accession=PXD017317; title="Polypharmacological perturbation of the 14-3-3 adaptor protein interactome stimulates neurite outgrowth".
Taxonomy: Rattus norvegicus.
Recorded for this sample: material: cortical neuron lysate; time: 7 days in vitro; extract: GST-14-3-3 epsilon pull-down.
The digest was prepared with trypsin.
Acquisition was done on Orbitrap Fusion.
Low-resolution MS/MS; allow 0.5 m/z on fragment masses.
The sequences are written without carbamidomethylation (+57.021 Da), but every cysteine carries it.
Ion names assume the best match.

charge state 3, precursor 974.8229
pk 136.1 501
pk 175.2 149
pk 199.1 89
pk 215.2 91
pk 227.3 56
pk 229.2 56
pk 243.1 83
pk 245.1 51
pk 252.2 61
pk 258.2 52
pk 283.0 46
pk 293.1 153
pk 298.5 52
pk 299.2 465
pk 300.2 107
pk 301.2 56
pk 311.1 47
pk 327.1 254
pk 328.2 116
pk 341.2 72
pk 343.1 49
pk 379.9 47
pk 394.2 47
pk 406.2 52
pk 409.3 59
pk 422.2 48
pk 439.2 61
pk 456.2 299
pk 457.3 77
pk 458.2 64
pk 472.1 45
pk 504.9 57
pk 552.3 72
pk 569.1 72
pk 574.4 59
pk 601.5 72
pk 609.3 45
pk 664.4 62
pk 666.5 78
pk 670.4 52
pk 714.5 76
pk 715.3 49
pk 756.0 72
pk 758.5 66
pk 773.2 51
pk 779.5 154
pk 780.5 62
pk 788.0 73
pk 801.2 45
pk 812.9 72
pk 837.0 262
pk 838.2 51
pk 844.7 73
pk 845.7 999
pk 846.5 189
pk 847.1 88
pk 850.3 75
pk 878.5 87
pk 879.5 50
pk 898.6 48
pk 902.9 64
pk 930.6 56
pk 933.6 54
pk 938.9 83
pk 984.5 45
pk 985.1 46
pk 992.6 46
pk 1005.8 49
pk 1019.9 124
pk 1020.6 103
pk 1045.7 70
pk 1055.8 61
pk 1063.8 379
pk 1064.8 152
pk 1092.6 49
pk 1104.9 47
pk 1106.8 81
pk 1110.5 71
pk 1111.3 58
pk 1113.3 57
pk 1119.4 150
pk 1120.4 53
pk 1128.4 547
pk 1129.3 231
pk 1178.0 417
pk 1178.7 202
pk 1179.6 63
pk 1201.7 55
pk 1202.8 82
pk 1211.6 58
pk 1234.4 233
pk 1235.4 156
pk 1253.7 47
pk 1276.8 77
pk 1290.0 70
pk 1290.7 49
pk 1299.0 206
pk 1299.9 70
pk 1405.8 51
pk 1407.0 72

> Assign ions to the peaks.
ion	m/z
y14^2+	845.7
y19^2+	1128.4
imm(Y)	136.1
a2	299.2
y20^2+	1178.0
y18^2+	1063.8
b3	456.2
b2	327.1
y21^2+	1234.4
y22^2+	1299.0
y6	779.5
y1	175.2
y17^2+	1019.9
y16^2+	938.9
b3 13C	457.3
y4	552.3
y6 13C	780.5
y3	439.2
y12	1405.8
y8	1005.8
y9	1092.6

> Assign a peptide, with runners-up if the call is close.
{"YYELVESYADQRPESSLLNLITYR": "99%"}